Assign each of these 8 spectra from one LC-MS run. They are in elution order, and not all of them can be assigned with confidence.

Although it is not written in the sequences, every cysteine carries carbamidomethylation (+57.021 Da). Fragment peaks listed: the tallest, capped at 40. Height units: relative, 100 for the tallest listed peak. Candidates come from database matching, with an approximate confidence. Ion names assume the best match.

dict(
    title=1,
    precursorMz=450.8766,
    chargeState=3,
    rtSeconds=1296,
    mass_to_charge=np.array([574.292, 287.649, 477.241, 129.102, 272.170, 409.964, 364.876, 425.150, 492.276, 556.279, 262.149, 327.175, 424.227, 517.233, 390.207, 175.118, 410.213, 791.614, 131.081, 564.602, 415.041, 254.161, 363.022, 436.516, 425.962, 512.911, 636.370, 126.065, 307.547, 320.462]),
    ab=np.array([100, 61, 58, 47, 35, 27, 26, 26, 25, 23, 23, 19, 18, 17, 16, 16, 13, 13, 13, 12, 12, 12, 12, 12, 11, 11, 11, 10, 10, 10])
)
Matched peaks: 175.118 y1 +R | 262.149 y2 +S | 390.207 y3 +Q | 477.241 y4 +S | 574.292 y5 +P | 287.649 y5++ | 425.150 b3 +SRT[Phospho] | 556.279 y5-H2O | 327.175 b3-H3PO4 | 424.227 b4-H3PO4
Top hit: SRT[Phospho]PPSAPSQSR
Conf.: 55%
Other contenders: S[Phospho]RTPPSAPSQSR (prob. 40%)

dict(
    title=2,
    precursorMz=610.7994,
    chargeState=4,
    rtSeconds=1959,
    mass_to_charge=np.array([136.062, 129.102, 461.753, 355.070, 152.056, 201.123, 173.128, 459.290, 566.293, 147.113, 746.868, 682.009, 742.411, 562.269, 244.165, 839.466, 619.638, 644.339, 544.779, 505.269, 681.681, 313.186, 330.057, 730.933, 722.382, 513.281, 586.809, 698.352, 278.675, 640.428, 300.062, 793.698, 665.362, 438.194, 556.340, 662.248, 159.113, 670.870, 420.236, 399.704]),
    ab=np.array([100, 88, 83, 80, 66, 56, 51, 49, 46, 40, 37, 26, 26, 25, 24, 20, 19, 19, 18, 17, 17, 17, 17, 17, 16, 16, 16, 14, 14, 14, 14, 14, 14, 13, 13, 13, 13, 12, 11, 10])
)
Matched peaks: 147.113 y1 +K | 459.290 y4 +PSK | 556.340 y5 +P | 278.675 y5++ | 201.123 b2 +SL | 566.293 b5 +VHE | 665.362 b6 +V | 722.382 b7 +G | 644.339 b12++ | 129.102 y1-H2O | 313.186 y6-H3PO4++ | 746.868 y14-H3PO4++ | 173.128 a2
Top hit: SLVHEVGKPPQDVTDDS[Phospho]PPSKK
Conf.: 95%
Other contenders: -
Modifications: phosphorylation on S17; Molecular formula: C102H167N28O39P; Backbone bonds with an ion: 8 of 21; Residues the ladder does not order: S1-L2, V3-E5, K8-D12, V13-S17, P19-K21

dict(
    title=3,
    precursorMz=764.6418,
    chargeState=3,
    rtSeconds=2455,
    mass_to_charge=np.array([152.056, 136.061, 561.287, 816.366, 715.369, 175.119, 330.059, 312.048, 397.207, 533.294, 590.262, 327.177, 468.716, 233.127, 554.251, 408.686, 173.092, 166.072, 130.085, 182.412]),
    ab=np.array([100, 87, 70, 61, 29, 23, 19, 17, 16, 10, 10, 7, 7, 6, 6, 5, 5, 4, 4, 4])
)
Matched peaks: 175.119 y1 +R | 590.262 y4 +NWD | 816.366 y6 +PE | 408.686 y6++ | 327.177 b3 +[Acetyl]-AGR | 561.287 b5 +PH | 468.716 b8++ +PYD | 554.251 b10++ +GN | 533.294 a5
Top hit: [Acetyl]-AGRPHPYDGNSS[Phospho]DPENWDR
Conf.: 50%
Other contenders: [Acetyl]-AGRPHPYDGNS[Phospho]SDPENWDR (prob. 35%)

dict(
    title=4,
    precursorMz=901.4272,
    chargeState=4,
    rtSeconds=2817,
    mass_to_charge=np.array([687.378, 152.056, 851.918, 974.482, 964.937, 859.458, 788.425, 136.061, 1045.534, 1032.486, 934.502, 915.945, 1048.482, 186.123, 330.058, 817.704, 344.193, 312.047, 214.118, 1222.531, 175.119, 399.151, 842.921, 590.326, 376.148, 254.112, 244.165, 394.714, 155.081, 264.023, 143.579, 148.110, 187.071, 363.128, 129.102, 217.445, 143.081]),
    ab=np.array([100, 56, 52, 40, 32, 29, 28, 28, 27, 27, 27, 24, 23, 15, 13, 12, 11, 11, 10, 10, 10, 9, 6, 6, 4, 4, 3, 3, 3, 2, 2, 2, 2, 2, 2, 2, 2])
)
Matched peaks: 175.119 y1 +R | 590.326 y6 | 687.378 y7 +P | 344.193 y7++ | 788.425 y8 +T | 394.714 y8++ | 859.458 y9 +A | 974.482 y10 +D | 1045.534 y11 +A | 214.118 b2 +NV | 1222.531 b11 | 964.937 b19++ | 851.918 b17-H3PO4++ | 915.945 b19-H3PO4++ | 186.123 a2 | 143.081 internal AA | 155.081 internal PG | 187.071 internal AD
Top hit: NVLS[Phospho]DSRPAMAPGSSHLGAPASTTTAADATPSGSLAR
Conf.: 45%
Other contenders: NVLSDS[Phospho]RPAMAPGSSHLGAPASTTTAADATPSGSLAR (prob. 35%)

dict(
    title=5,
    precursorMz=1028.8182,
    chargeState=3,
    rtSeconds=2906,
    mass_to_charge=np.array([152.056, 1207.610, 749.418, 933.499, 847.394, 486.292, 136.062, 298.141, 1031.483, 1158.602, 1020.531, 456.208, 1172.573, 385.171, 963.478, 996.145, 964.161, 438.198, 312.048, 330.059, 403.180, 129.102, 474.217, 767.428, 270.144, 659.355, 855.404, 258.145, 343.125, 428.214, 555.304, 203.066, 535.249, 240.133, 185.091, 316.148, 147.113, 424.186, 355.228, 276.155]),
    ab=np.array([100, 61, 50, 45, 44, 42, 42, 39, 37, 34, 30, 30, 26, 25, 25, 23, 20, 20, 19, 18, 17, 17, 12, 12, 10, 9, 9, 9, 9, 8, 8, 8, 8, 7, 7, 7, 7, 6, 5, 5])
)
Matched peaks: 147.113 y1 +K | 276.155 y2 +E | 486.292 y4 +PL | 847.394 y7 +PPS[Phospho] | 1031.483 y9 +PS | 203.066 b2 +DS | 316.148 b3 +I | 403.180 b4 +S | 474.217 b5 +A | 129.102 y1-H2O | 258.145 y2-H2O | 749.418 y7-H3PO4 | 933.499 y9-H3PO4 | 1020.531 y10-H3PO4 | 659.355 y13-H3PO4++ | 298.141 b3-H2O | 385.171 b4-H2O | 456.208 b5-H2O | 1172.573 b12-H2O | 185.091 internal SP
Top hit: DSISAVSSEKVSPSKS[Phospho]PSLSPSPPS[Phospho]PLEK
Conf.: 35%
Other contenders: DSISAVSSEKVS[Phospho]PSKSPSLSPSPPS[Phospho]PLEK (prob. 25%); DSISAVS[Phospho]SEKVSPSKSPSLSPSPPS[Phospho]PLEK (prob. 10%); DSISAVSS[Phospho]EKVSPSKSPSLSPSPPS[Phospho]PLEK (prob. 5%)

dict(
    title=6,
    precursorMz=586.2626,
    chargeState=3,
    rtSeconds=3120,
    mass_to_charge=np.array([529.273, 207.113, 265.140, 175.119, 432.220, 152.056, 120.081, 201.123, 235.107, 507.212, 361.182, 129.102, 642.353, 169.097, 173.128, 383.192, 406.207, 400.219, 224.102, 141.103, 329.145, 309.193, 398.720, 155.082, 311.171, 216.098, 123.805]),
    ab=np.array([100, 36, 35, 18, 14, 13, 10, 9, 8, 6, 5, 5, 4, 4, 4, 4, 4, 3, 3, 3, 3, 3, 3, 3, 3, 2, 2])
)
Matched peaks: 175.119 y1 +R | 361.182 y3 +AD | 432.220 y4 +A | 529.273 y5 +P | 265.140 y5++ | 642.353 y6 +L | 398.720 y8++ +PG | 235.107 b2 +SF | 207.113 a2 | 141.103 internal PA-CO | 155.082 internal PG | 169.097 internal PA | 173.128 internal SL-CO | 201.123 internal SL | 216.098 internal QS | 400.219 internal QSLA | 120.081 imm. F
Top hit: SFQSLACS[Phospho]PGLPAADR
Conf.: 80%
Other contenders: SFQS[Phospho]LACSPGLPAADR (prob. 10%)

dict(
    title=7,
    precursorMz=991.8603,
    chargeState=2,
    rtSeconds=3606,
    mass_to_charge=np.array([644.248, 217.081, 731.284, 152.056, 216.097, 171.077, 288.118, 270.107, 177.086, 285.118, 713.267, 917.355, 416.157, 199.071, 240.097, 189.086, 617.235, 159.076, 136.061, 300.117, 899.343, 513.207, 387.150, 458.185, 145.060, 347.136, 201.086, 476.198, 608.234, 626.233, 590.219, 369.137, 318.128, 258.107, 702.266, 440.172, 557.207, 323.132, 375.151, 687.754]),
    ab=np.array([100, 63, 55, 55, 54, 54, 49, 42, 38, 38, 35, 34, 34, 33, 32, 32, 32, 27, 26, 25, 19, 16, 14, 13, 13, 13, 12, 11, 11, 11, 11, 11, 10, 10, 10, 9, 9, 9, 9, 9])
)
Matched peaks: 177.086 y2 +AS | 145.060 b2 +SG | 216.097 b3 +A | 347.136 b4 +M | 159.076 y2-H2O | 288.118 y3-H2O | 375.151 y4-H2O | 476.198 y5-H2O | 416.157 b5-H3PO4 | 513.207 b6-H3PO4 | 644.248 b7-H3PO4 | 731.284 b8-H3PO4 | 917.355 b9-H3PO4 | 171.077 internal ST-H2O | 189.086 internal ST | 199.071 internal SE-H2O | 201.086 internal EA | 217.081 internal SE | 300.117 internal TSE-H2O | 318.128 internal TSE
Top hit: SGAMS[Phospho]PMSWNSDASTSEAS
Conf.: 70%
Other contenders: SGAMSPMS[Phospho]WNSDASTSEAS (prob. 20%)

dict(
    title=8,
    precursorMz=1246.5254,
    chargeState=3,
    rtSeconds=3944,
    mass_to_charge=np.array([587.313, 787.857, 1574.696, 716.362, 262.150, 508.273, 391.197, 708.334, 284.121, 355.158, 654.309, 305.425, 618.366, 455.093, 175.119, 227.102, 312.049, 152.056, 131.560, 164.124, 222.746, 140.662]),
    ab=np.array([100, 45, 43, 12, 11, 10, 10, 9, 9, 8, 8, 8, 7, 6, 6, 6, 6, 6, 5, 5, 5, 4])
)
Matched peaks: 175.119 y1 +R | 262.150 y2 +S | 391.197 y3 +E | 587.313 y5 +PV | 716.362 y6 +E | 508.273 b5 | 227.102 internal PE | 284.121 internal PAD | 355.158 internal PEQ
Top hit: APEPLGPADQS[Phospho]ELGPEQLEAEVGESS[Phospho]DEEPVESR
Conf.: 20%
Other contenders: APEPLGPADQSELGPEQLEAEVGES[Phospho]S[Phospho]DEEPVESR (prob. 20%); APEPLGPADQS[Phospho]ELGPEQLEAEVGES[Phospho]SDEEPVESR (prob. 15%)

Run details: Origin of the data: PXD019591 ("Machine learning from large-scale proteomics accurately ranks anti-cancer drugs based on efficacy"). Organism(s): Homo sapiens. The proteins were cleaved with trypsin. Run on Q Exactive Plus.